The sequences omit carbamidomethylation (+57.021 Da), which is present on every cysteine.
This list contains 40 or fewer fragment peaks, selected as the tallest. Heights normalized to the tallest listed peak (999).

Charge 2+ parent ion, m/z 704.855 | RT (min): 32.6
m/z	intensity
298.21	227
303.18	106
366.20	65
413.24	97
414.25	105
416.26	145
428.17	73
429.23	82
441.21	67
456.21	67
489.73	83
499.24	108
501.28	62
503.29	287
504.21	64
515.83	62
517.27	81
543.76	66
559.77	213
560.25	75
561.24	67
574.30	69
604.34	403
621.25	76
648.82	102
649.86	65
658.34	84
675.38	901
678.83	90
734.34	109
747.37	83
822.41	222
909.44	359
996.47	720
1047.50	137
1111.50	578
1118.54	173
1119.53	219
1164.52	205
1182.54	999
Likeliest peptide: LLADSSM[Oxidation]ATSLQR
Confidence: very strong
Modified residues: oxidation on M7; Molecular formula: C57H101N17O22S; Bonds covered: 10 of 12; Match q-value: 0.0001; Species: Bos taurus; Precursor neutral mass: 1407.695 Da; Stretches of unproven order: Q12-R13
Peak labels:
* 303.18 = y2
* 416.26 = y3
* 503.29 = y4
* 604.34 = y5
* 675.38 = y6
* 822.41 = y7
* 909.44 = y8
* 996.47 = y9
* 1111.50 = y10
* 1182.54 = y11
* 298.21 = b3
* 413.24 = b4
* 734.34 = b7
* 658.34 = y6-NH3
* 489.73 = y9-H2O(2+)
* 1047.50 = y10-CH4SO
* 1118.54 = y11-CH4SO
* 1164.52 = y11-H2O

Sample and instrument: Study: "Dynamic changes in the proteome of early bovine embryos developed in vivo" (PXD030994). Sample: Bos taurus. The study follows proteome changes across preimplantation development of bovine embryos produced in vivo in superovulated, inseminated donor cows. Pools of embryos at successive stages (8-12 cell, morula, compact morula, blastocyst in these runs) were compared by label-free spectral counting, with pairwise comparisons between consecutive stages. Conditions of this sample: strain: Holstein (donor dams); material: pooled embryos; setting: developed in vivo; time: blastocyst. The proteins were cleaved with trypsin. Mass spectrometer used: timsTOF Pro.